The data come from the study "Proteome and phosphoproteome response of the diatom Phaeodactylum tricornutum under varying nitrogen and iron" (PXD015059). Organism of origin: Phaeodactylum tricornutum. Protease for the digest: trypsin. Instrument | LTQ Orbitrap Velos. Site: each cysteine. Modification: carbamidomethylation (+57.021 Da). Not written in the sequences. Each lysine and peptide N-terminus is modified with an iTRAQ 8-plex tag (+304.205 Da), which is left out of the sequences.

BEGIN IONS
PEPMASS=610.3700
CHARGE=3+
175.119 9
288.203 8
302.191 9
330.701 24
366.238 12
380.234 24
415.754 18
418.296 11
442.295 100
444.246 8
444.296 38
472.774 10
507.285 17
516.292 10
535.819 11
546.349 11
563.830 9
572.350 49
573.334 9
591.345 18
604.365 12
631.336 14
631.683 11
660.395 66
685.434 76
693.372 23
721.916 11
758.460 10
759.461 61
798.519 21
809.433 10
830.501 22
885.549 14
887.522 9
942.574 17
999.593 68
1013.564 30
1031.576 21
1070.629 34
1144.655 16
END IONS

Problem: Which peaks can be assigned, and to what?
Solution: 175.119 [y1] | 288.203 [y2] | 444.296 [y4] | 572.350 [y5] | 685.434 [y6] | 798.519 [y7] | 885.549 [y8] | 942.574 [y9] | 999.593 [y10] | 1070.629 [y11] | 535.819 [y11++] | 418.296 [b1] | 546.349 [b2] | 660.395 [b4] | 759.461 [b5] | 830.501 [b6] | 887.522 [b7] | 1031.576 [b9] | 1144.655 [b10] | 1013.564 [b9-H2O] | 604.365 [parent-H2O+++]

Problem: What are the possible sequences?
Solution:
1) LQGGVAGGSILQGVLR - 99%

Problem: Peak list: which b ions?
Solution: b1, b2, b4, b5, b6, b7, b9 and b10.

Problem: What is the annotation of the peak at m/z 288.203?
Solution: The peak at m/z 288.203 is y2: the last 2 residues (LR), charge 1+.

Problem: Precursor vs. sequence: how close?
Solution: Computed m/z 610.3685, giving +2.4 ppm error.

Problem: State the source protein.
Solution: protein-synthesizing GTPase (PHATRDRAFT_42307, B7GB16), residues 257 to 272.